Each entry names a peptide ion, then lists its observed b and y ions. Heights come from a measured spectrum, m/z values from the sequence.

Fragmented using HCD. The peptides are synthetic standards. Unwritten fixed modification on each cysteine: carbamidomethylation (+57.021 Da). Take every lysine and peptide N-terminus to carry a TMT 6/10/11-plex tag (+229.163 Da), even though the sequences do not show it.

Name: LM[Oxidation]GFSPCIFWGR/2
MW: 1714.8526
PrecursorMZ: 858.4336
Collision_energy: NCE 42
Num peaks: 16
175.119 72 y1
232.140 32 y2
343.254 100 b1
418.220 30 y3
468.231 3 y7^2+
547.311 7 b3
565.288 30 y4
678.372 16 y5
694.380 13 b4
781.412 22 b5
838.403 5 y6
935.456 48 y7
1022.488 18 y8
1038.495 10 b7
1169.556 9 y9
1226.578 37 y10

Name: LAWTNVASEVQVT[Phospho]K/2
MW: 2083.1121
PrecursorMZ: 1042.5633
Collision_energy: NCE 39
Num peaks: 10
343.254 100 b1
376.276 60 y1
414.291 76 b2
600.371 26 b3
701.418 22 b4
815.461 49 b5
914.530 33 b6
985.567 24 b7
1072.599 30 b8
1201.641 19 b9

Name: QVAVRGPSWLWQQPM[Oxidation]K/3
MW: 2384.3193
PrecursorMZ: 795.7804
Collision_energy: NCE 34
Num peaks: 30
310.686 29 y3^2+
358.229 38 b1
376.276 47 y1
392.256 18 b5^2+
420.766 8 b6^2+
457.297 21 b2
469.293 3 b7^2+
512.809 8 b8^2+
523.311 3 y2
528.334 20 b3
531.784 3 y6^2+
588.326 9 y7^2+
605.848 26 b9^2+
620.364 74 y3
627.403 15 b4
662.390 61 b10^2+
748.422 15 y4
755.430 56 b11^2+
783.504 8 b5
819.459 100 b12^2+
840.525 3 b6
876.481 9 y5
883.489 91 b13^2+
965.022 5 y14^2+
1014.556 8 y15^2+
1062.560 5 y6
1175.644 3 y7
1210.689 5 b9
1323.773 9 b10
1509.853 3 b11

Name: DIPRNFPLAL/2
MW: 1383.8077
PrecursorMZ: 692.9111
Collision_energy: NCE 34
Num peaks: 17
132.102 10 y1
203.139 21 y2
345.197 100 b1
413.243 20 b5^2+
413.276 11 y4
458.281 58 b2
464.274 7 y8^2+
486.777 37 b6^2+
535.303 53 b7^2+
560.344 7 y5
591.845 96 b8^2+
627.364 95 b9^2+
711.435 7 b4
927.541 73 y8
972.546 11 b6
1040.625 70 y9
1182.683 11 b8

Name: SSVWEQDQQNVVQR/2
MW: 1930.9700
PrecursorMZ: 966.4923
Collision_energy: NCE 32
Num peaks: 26
175.119 50 y1
303.178 18 y2
317.202 41 b1
402.246 23 y3
404.234 68 b2
501.314 10 y4
503.303 92 b3
615.357 13 y5
689.382 43 b4
743.416 11 y6
818.425 47 b5
871.474 100 y7
946.483 21 b6
986.501 15 y8
1061.510 57 b7
1114.560 25 y9
1189.569 11 b8
1243.603 23 y10
1317.627 7 b9
1429.682 31 y11
1431.670 12 b10
1528.750 7 y12
1530.739 7 b11
1615.782 9 y13
1629.807 3 b12
1757.866 5 b13

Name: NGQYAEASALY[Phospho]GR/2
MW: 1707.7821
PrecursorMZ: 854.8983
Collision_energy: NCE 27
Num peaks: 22
175.119 37 y1
232.140 23 y2
344.213 69 b1
401.235 18 b2
475.170 42 y3
529.293 70 b3
588.254 27 y4
659.291 31 y5
692.357 43 b4
746.323 59 y6
763.394 45 b5
817.360 71 y7
892.436 100 b6
946.403 21 y8
963.473 55 b7
1017.440 45 y9
1050.505 32 b8
1121.542 24 b9
1180.503 31 y10
1234.627 27 b10
1365.583 26 y12
1534.678 23 b12